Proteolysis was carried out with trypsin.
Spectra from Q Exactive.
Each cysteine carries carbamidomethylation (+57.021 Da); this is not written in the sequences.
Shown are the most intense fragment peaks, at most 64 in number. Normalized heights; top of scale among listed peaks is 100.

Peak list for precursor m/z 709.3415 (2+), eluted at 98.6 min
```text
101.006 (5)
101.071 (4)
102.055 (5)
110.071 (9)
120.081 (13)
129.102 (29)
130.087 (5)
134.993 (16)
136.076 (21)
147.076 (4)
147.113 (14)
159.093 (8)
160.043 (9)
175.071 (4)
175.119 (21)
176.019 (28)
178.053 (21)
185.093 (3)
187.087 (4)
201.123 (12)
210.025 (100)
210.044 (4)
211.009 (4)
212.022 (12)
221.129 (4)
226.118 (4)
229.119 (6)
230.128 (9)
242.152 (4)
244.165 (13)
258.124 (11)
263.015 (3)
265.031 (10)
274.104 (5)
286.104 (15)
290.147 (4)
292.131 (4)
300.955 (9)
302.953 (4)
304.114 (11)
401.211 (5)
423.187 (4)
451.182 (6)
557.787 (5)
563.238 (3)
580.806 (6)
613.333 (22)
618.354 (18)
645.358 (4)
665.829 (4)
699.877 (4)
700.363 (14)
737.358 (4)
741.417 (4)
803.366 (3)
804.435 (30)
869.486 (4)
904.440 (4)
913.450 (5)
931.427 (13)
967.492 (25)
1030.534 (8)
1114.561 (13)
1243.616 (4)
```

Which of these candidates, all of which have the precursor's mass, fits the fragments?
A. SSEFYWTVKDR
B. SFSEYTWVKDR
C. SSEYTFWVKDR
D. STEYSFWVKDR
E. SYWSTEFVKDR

The answer is A. b and y ions with a match: 12 for A, 6 for B, 8 for C, 3 for D and 3 for E.

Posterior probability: 99%
Marked peaks:
175.119,y1
290.147,y2
618.354,y5
804.435,y6
967.492,y7
1114.561,y8
557.787,y8 2+
1243.616,y9
665.829,y10 2+
175.071,b2
304.114,b3
451.182,b4
401.211,y3-NH3
286.104,b3-H2O
147.076,a2
423.187,a4
102.055,imm(E)
120.081,imm(F)
136.076,imm(Y)
159.093,imm(W)